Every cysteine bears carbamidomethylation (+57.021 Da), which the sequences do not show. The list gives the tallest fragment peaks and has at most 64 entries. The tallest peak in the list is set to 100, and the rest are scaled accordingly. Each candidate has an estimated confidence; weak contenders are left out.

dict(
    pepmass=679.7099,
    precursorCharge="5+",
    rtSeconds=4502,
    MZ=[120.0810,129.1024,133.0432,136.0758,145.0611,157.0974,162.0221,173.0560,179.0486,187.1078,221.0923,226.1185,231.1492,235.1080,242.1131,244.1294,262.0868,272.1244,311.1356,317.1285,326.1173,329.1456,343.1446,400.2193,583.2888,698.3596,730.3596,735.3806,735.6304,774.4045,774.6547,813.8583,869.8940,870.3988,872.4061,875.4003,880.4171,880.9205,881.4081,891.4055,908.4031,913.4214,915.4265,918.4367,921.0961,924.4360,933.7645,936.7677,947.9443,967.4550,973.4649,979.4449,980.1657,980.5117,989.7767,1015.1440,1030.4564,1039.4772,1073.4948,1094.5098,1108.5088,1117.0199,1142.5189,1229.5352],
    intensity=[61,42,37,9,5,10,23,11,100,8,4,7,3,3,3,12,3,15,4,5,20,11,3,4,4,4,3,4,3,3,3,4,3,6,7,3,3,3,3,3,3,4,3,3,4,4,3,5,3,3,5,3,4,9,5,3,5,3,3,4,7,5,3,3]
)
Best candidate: DGVGVCTVCAKVCHKDHEISYAKYGSFFC
Match confidence: 90%
PTMs: only the fixed ones
Molecular formula: C147H220N40O45S4
Calculated mass: 3393.5039 Da
Precursor mass error: +2.7 ppm
Explained intensity: 67%
Bonds covered: 10 of 28
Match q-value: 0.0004
Measured neutral mass: 3393.513 Da
Fragment annotation: y1 (179.05) | imm. F (120.08) | int(GV-CO) (129.10) | imm. C(cam) (133.04) | y2 (326.12) | b3 (272.12) | a3 (244.13) | b4 (329.15) | b2 (173.06) | int(GV) (157.10) | imm. Y (136.08) | b23^3 (872.41) | a2 (145.06) | y24^3 (989.78) | int(GVC) (317.13) | b4-H2O (311.14) | int(YG) (221.09) | y10 (1229.54) | int(YA) (235.11) | int(CT) (262.09) | y7 (908.40) | y8 (979.44)

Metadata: The proteins underwent Asp-N digestion. Note that the data were acquired on Orbitrap Exploris 480 with HCD fragmentation.